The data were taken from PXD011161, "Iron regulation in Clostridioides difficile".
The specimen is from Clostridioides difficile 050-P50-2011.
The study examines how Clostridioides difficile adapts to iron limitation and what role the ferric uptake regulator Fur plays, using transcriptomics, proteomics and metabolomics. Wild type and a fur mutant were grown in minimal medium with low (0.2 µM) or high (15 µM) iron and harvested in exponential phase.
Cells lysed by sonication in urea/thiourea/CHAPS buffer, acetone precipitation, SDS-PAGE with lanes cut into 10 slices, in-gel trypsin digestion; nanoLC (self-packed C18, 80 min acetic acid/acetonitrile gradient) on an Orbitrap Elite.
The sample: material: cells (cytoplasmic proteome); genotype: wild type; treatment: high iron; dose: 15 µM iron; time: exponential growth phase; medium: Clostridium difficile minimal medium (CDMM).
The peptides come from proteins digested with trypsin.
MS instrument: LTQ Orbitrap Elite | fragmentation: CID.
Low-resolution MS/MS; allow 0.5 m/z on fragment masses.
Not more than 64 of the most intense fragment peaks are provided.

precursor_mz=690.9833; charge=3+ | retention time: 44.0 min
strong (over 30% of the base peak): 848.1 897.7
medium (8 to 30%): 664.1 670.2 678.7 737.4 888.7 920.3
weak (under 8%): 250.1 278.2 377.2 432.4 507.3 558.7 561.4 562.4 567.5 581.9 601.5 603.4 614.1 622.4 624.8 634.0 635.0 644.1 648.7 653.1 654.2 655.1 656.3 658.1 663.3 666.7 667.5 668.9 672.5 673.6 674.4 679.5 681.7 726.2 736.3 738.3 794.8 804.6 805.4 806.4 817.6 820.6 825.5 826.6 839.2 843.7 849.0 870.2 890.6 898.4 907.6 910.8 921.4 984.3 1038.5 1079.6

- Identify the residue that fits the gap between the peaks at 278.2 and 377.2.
  The residue matching the gap of 99.0 is valine (V), residue mass 99.1.

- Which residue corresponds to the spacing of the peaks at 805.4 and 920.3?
  The gap equals 114.9 and corresponds to aspartate (D), which has a residue mass of 115.0.

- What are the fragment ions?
  m/z 432.4: y4
m/z 805.4: y7 +DEE
m/z 920.3: y8 +D
m/z 848.1: y15²⁺
m/z 897.7: y16²⁺ +V
m/z 278.2: b2 +NY
m/z 377.2: b3 +V
m/z 1038.5: b9
m/z 888.7: y16-H2O²⁺
m/z 806.4: y7+i
m/z 921.4: y8+i

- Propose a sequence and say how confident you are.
  NYVSDKEDSLDDEEVVSK, probability 0.99

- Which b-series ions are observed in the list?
  b2, b3 and b9.

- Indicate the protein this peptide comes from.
  SPOR domain-containing protein (KRM00_003482, A0AAN6A7H7), residues 605 to 622 (other genes whose proteins hold it: 6).

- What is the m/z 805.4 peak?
  m/z 805.4, ion y7, the last 7 residues (DEEVVSK), charge 1+.